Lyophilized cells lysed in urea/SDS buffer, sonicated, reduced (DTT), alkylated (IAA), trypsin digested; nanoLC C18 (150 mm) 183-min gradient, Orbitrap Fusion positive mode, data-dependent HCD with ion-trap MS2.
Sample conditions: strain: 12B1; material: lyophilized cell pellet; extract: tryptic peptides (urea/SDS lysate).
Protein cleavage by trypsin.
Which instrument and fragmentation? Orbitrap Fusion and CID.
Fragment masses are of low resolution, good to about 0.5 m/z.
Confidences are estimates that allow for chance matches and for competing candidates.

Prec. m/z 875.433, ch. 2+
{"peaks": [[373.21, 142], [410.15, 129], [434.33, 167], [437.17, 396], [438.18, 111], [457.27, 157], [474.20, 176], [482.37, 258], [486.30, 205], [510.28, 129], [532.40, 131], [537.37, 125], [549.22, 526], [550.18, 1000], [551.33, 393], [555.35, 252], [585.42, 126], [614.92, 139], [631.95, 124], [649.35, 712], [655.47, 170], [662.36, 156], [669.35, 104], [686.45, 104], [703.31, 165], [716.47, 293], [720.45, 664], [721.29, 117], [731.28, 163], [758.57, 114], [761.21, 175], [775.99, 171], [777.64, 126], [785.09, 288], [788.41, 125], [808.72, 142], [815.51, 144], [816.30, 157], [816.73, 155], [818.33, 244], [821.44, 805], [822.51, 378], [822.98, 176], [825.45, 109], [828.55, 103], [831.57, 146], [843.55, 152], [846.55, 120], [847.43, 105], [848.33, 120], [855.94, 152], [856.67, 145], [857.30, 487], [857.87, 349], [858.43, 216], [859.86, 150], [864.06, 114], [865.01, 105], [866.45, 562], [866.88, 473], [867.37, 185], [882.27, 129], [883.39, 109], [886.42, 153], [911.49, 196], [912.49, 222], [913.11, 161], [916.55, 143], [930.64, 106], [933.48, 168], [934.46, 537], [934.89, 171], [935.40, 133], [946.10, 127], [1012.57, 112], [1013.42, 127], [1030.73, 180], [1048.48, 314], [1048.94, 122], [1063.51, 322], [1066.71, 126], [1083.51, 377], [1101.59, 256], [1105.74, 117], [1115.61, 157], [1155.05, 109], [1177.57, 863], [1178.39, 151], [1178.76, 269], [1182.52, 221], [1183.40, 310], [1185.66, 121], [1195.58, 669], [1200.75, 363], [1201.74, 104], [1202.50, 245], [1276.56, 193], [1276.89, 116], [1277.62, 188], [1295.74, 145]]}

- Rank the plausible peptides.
  LSDGTVNELTAVLM[+15.9949]DR, 0.99

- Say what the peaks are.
  b4 at 373.21, y3 at 437.17, y3+i at 438.18, b5 at 474.20, y4 at 550.18, y4+i at 551.33, b6-H2O at 555.35, y5 at 649.35, b7-H2O at 669.35, y6-NH3 at 703.31, y6 at 720.45, y6+i at 721.29, b8 at 816.30, y7 at 821.44, y7+i at 822.51, prec-H2O^2 at 866.45, b9-H2O at 911.49, y8 at 934.46, y9 at 1063.51, b11-H2O at 1083.51, b11 at 1101.59, y10 at 1177.57, y10+i at 1178.39, b12 at 1200.75, b12+i at 1201.74, y11 at 1276.56, b13-H2O at 1295.74